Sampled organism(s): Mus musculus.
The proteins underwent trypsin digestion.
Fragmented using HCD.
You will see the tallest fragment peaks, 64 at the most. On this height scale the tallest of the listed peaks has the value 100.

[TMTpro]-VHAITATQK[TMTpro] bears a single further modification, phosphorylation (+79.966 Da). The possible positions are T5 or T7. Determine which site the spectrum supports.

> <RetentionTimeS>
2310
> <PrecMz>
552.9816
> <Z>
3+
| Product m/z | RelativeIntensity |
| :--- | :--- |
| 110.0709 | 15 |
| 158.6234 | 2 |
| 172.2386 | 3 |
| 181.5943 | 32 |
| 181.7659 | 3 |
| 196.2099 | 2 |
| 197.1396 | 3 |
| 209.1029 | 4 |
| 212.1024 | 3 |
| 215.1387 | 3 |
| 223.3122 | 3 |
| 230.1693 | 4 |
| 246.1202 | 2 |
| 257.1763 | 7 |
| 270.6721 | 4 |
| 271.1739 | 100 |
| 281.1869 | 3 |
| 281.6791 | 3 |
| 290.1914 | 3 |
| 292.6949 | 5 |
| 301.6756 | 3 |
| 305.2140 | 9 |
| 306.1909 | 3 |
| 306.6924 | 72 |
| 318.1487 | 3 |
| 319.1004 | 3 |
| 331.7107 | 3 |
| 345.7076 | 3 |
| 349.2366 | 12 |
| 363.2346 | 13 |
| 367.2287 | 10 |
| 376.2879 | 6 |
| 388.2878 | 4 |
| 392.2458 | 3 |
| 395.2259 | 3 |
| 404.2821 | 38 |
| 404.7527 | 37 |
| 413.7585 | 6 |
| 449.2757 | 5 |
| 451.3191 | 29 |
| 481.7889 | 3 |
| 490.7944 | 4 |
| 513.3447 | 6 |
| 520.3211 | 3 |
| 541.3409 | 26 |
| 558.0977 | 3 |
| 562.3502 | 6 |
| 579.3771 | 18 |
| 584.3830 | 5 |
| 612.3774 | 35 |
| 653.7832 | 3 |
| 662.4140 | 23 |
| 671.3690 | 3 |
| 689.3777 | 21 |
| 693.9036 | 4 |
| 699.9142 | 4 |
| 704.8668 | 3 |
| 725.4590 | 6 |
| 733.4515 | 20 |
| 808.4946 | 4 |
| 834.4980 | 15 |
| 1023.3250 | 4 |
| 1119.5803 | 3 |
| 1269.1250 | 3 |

The ion evidence from b5++ at 413.7585 and b6++ at 449.2757 matches a modified T7 and not a modification on T5. site: T7 | peptide: [TMTpro]-VHAITAT[Phospho]QK[TMTpro].

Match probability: 99%
What each peak is: imm H 110.0709 | internal-HA 209.1029 | internal-IT 215.1387 | b2++ 271.1739 | y2-NH3++ 281.6791 | y2++ 290.1914 | whole tag 305.2140 | b3++ 306.6924 | y3-H3PO4++ 331.7107 | b4++ 363.2346 | y4-H3PO4++ 367.2287 | a1 376.2879 | b1 404.2821 | b5-H2O++ 404.7527 | b5++ 413.7585 | b6++ 449.2757 | y1 451.3191 | b7-H3PO4++ 490.7944 | a2 513.3447 | precursor-H3PO4+++ 520.3211 | b2 541.3409 | y2-NH3 562.3502 | y2 579.3771 | a3 584.3830 | b3 612.3774 | y3-H3PO4 662.4140 | b4 725.4590 | y4-H3PO4 733.4515 | b5-H2O 808.4946 | y5-H3PO4 834.4980